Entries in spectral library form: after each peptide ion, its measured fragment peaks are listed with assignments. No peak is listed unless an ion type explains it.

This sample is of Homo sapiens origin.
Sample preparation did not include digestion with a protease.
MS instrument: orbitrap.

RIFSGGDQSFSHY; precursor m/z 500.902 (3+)
110.072 75 imm H
112.087 6 imm R-NH3
115.051 8 internal-GG
120.081 64 imm F
136.076 48 imm Y
145.061 13 internal-SG
173.056 16 internal-GD
182.082 28 y1
197.104 8 internal-SH-CO
202.083 5 internal-SGG
207.089 4 internal-SH-H2O
207.114 13 internal-FS-CO
225.099 38 internal-SH
230.078 12 internal-GGD
235.109 6 internal-FS
242.198 9 a2
243.646 5 b4-H2O^2
244.093 8 internal-DQ
253.167 3 b2-NH3
270.193 26 b2
277.125 5 y4^2
301.130 11 y2-H2O
317.110 14 internal-SGGD
319.141 62 y2
354.157 8 internal-FSH-H2O
372.169 9 internal-FSH
388.161 6 y3-H2O
389.265 14 a3
406.172 55 y3
417.262 48 b3
459.199 12 internal-SFSH
476.301 9 a4
486.282 30 b4-H2O
504.293 39 b4
533.319 11 a5
535.228 3 y4-H2O
543.309 18 b5-H2O
553.241 33 y4
561.316 59 b5
590.343 24 a6
600.331 6 b6-H2O
618.337 100 b6
622.269 4 y5-H2O
640.275 61 y5
716.340 7 b7-NH3
733.364 97 b7
750.321 10 y6-H2O
861.421 13 b8
930.444 4 b9-H2O
Probability: 99%